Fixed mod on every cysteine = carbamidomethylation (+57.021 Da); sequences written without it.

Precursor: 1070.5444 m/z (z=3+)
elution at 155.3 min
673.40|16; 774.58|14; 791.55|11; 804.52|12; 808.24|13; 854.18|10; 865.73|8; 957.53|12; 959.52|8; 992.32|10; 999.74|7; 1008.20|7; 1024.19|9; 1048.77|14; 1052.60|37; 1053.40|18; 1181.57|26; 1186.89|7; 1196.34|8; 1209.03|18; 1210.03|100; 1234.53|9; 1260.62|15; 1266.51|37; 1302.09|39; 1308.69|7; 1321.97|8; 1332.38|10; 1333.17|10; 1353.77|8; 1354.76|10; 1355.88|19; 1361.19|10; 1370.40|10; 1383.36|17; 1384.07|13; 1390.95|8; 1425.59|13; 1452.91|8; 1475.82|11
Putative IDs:
#1 MIAQYAIGGQ[Deamidated]EGLLVLGTDHAAEAVTGFFTK, probability 70%
Peak assignments:
ion	m/z
y9	999.74
y20++	1024.19
y23++ +GQ[Deamidated]E	1181.57
y24++ +G	1210.03
y25++ +I	1266.51
y26++ +A	1302.09
y27++ +Y	1384.07
b7	791.55
y10-H2O	1052.60
y12-H2O	1260.62
b19-H2O++	957.53
y10-H2O isotope	1053.40

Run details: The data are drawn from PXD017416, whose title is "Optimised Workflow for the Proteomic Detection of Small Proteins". Organism of origin: Bacillus subtilis subsp. subtilis str. 168. The sample: strain: 168 trp+; material: cells; extract: trypsin digest; method: LTQ Orbitrap Elite, CID. Enzyme: trypsin. The fragmentation method was CID. Low-resolution MS/MS; allow 0.5 m/z on fragment masses.